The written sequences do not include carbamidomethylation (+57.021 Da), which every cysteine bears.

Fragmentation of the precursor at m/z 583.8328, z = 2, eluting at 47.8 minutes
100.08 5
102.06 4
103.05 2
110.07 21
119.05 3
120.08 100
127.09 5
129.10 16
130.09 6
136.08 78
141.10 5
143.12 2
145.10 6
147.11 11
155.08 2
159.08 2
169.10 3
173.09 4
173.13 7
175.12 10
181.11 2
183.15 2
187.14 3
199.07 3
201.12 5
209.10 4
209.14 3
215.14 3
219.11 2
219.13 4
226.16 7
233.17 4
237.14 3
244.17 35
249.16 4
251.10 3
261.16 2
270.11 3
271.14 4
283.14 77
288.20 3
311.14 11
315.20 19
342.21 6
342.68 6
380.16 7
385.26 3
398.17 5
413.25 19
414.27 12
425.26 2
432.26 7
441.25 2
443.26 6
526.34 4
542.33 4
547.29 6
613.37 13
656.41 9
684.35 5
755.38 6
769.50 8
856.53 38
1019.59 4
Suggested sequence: FYSLK(gg)VAPK
Match confidence: firm
Theoretical neutral mass: 1165.6495 Da
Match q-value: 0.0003
Organism: Homo sapiens
Order not fixed by the main ion series: none
Labelled peaks: 147.11 y1 +K, 244.17 y2 +P, 315.20 y3 +A, 414.27 y4 +V, 656.41 y5 +K(gg), 769.50 y6 +L, 385.26 y6++, 856.53 y7 +S, 1019.59 y8 +Y, 311.14 b2 +FY, 398.17 b3 +S, 129.10 y1-H2O, 130.09 y1-NH3, 226.16 y2-H2O, 380.16 b3-H2O, 283.14 a2, 141.10 AP-CO internal, 169.10 AP internal, 173.13 SL-CO internal, 201.12 SL internal, 251.10 YS internal, 342.21 K(gg)V internal, 413.25 K(gg)VA internal, 443.26 SLK(gg) internal, 526.34 LK(gg)VA internal, 542.33 SLK(gg)V internal, 120.08 imm(F), 136.08 imm(Y)

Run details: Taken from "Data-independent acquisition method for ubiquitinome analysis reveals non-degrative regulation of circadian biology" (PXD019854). Species: Homo sapiens. Lysis in SDC buffer, reduction/alkylation, trypsin/LysC digestion; basic reversed-phase fractionation into 96 fractions concatenated into pools; K-ε-GG antibody diGly enrichment; nanoLC (50 cm C18) on Q Exactive HF-X, DDA Top12 HCD for library. The digest was prepared with trypsin. The fragmentation method was HCD.